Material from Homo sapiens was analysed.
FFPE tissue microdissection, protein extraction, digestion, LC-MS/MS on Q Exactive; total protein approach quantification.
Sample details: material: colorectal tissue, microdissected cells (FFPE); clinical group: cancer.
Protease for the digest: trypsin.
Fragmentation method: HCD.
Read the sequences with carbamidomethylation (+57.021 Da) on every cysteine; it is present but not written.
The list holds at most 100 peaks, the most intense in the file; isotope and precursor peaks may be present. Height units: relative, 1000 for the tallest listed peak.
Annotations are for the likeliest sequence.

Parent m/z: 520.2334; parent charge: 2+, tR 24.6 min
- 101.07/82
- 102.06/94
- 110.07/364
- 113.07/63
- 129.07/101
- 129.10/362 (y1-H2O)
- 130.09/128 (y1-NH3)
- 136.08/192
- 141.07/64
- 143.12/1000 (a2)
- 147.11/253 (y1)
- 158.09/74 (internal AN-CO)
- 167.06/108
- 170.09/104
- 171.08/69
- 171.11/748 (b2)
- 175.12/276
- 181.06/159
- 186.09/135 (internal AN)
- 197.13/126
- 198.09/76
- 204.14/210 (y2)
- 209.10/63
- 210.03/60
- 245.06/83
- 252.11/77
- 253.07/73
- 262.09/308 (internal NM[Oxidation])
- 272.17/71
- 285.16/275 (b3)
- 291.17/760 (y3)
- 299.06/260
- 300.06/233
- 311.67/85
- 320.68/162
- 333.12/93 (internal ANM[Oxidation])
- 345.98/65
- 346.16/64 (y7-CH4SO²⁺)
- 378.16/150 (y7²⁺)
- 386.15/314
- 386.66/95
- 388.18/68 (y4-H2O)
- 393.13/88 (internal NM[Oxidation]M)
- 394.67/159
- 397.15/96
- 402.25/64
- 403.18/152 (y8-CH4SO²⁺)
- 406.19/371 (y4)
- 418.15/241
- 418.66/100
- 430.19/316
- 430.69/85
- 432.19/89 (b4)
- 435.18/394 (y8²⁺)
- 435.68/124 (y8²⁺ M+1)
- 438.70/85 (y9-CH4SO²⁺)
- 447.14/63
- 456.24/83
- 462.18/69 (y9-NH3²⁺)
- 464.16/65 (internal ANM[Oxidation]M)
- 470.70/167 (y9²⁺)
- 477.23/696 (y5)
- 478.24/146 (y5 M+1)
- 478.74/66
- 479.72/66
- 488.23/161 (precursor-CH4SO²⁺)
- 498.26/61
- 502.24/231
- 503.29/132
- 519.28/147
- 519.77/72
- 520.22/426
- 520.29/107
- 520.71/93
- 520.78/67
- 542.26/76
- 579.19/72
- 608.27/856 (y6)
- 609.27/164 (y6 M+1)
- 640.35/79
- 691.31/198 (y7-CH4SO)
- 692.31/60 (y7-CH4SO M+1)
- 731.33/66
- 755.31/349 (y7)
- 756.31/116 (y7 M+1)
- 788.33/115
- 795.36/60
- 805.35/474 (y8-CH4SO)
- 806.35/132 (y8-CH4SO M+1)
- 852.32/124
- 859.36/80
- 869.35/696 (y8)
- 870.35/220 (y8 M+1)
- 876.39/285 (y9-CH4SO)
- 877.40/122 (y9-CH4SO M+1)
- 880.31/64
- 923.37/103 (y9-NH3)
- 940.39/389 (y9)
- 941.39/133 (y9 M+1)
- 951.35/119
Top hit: VANM[Oxidation]MADSGK - 0.99
Modifications: oxidation on M4; Elemental formula: C40H70N12O16S2; Monoisotopic mass: 1038.4474 Da; Precursor error: +4.6 ppm; Intensity explained: 62%; Precursor neutral mass: 1038.452 Da; Stretches of unproven order: none